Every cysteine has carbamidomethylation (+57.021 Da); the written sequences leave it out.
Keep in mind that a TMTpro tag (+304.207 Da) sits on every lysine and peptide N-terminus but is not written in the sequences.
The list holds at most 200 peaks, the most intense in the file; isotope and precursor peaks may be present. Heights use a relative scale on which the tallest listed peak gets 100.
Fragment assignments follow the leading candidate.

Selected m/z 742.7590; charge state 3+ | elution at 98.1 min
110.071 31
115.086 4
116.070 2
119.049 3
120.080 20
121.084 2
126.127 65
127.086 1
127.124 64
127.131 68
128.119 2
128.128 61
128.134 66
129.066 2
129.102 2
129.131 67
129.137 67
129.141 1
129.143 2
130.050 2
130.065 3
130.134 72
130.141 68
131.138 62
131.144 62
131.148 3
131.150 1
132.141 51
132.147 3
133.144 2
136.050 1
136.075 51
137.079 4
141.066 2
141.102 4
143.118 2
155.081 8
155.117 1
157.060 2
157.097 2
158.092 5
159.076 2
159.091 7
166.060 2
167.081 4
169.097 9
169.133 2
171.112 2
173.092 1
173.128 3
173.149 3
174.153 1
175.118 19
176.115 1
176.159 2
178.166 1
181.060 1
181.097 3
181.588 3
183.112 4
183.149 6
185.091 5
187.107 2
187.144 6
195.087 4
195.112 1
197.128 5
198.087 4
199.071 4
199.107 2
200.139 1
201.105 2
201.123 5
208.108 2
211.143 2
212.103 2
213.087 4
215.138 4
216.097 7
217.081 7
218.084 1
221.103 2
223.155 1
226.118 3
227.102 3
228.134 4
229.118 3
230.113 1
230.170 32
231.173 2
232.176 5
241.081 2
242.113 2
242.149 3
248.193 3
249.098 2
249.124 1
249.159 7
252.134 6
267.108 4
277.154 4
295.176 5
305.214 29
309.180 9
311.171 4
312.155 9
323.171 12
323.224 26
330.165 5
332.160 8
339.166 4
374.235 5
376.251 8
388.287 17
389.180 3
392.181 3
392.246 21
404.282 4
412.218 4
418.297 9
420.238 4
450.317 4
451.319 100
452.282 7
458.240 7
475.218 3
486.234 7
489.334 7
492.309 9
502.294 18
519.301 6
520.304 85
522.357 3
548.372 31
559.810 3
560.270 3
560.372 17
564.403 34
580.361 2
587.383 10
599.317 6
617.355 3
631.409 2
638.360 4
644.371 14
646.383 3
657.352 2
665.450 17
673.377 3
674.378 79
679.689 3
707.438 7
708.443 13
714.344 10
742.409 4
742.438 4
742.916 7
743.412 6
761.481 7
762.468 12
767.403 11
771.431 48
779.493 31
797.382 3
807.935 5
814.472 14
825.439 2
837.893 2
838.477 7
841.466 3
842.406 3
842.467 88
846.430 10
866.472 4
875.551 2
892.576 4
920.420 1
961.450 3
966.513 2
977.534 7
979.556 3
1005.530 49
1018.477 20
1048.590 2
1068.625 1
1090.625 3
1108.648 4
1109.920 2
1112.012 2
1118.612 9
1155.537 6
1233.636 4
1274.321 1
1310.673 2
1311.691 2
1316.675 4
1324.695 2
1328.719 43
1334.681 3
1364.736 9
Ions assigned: {"126.127": "tag reporter", "127.086": "internal PG-CO", "127.124": "tag reporter", "127.131": "tag reporter", "128.128": "tag reporter", "128.134": "tag reporter", "129.131": "tag reporter", "129.137": "tag reporter", "129.141": "tag reporter", "129.143": "tag reporter", "130.134": "tag reporter", "130.141": "tag reporter", "131.138": "tag reporter", "131.144": "tag reporter", "131.148": "tag reporter", "131.150": "tag reporter", "132.141": "tag reporter", "132.147": "tag reporter", "133.144": "tag reporter", "136.075": "imm Y", "137.079": "imm Y 13C", "141.102": "internal PA-CO", "155.081": "internal PG", "169.097": "internal PA", "187.144": "internal TL-CO", "197.128": "internal TL-H2O", "198.087": "internal NT-H2O", "199.071": "internal DT-H2O", "200.139": "internal LN-CO", "201.123": "internal LD-CO", "215.138": "internal TL", "216.097": "internal NT", "217.081": "internal DT", "218.084": "internal DT 13C", "226.118": "internal QP", "228.134": "internal LN", "229.118": "internal LD", "249.159": "internal YL-CO", "252.134": "internal PGP", "277.154": "internal YL", "305.214": "tag ion", "312.155": "internal LDT-H2O", "323.171": "internal PGPA", "330.165": "internal LDT", "332.160": "internal PAY", "389.180": "internal GPAY", "392.181": "internal YLD", "392.246": "b1", "451.319": "y1", "486.234": "internal PGPAY", "492.309": "a2", "502.294": "b2-H2O", "520.304": "b2", "560.270": "internal PAYLD", "564.403": "y2", "599.317": "internal PGPAYL", "617.355": "b3", "646.383": "a4", "657.352": "b4-NH3", "665.450": "y3", "674.378": "b4", "761.481": "y4-H2O", "762.468": "y4-NH3", "771.431": "b5", "779.493": "y4", "814.472": "a6", "825.439": "b6-NH3", "842.467": "b6", "875.551": "y5-NH3", "892.576": "y5", "977.534": "a7", "1005.530": "b7", "1090.625": "a8", "1108.648": "y7", "1118.612": "b8", "1233.636": "b9", "1316.675": "b10-H2O", "1334.681": "b10"}
Best match: SQPGPAYLDTLNTLK
Posterior probability: 0.99
Close rivals: nothing close
PTMs: only the fixed ones
Chemical formula: C88[13C]14H166N20[15N]4O30
Error: -0.0 ppm
Backbone bonds with an ion: 14 of 14
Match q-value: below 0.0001
Protein: Utrophin (Utrn, E9Q6R7)
Position in protein: 906-920
Protein's organism: Mus musculus
Observed mass: 2225.255 Da
Residues the ladder does not order: none

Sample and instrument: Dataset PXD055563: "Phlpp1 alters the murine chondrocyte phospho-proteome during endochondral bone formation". Species of origin: Mus musculus. Sample details: material: chondrocytes; extract: total protein (unenriched); fraction: 09. For digestion, trypsin was used. MS/MS acquired on Orbitrap Fusion Lumos.